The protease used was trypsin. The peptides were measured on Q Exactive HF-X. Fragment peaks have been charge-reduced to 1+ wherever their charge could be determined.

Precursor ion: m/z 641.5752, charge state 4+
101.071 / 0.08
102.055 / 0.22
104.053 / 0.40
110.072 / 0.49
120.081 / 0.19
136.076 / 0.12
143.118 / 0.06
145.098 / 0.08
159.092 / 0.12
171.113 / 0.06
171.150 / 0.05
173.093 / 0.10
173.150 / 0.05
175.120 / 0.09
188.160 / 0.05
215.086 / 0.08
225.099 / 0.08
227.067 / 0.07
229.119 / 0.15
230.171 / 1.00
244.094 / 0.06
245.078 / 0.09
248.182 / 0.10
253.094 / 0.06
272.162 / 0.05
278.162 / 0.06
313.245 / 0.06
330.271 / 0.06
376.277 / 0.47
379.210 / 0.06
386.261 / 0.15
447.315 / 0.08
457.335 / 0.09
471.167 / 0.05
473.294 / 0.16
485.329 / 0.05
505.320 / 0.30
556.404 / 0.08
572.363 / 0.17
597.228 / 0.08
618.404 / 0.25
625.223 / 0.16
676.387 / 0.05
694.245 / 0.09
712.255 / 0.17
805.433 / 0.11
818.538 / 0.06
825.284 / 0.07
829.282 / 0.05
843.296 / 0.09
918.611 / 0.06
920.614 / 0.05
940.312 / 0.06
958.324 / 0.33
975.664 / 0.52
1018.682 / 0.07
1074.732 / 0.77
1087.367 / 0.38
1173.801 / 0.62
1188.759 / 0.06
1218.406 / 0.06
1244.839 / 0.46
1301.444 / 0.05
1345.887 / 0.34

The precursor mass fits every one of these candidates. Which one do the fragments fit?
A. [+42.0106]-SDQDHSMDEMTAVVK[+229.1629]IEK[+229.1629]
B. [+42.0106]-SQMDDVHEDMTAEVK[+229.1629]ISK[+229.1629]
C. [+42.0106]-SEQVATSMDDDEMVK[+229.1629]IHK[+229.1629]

Option A: [+42.0106]-SDQDHSMDEMTAVVK[+229.1629]IEK[+229.1629].

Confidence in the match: confident
Explained peaks: immonium Q at 101.071, a(1) at 102.055, immonium M at 104.053, immonium H at 110.072, internal AV-28 at 143.118, internal TA-28 at 145.098, internal AV at 171.113, internal TA at 173.093, internal HS at 225.099, b(2)-18 at 227.067, intact tag at 230.171, internal DQ at 244.094, b(2) at 245.078, internal DH at 253.094, internal TAV at 272.162, y(1) at 376.277, internal VK[+229.1629] at 457.335, internal DHSM at 471.167, y(2) at 505.320, internal VVK[+229.1629] at 556.404, a(5) at 597.228, y(3) at 618.404, b(5) at 625.223, b(6)-18 at 694.245, b(6) at 712.255, b(7)-18 at 825.284, b(7) at 843.296, b(8)-18 at 940.312, b(8) at 958.324, y(4) at 975.664, y(5) at 1074.732, b(9) at 1087.367, y(6) at 1173.801, b(10) at 1218.406, y(7) at 1244.839, b(11)-18 at 1301.444, y(8) at 1345.887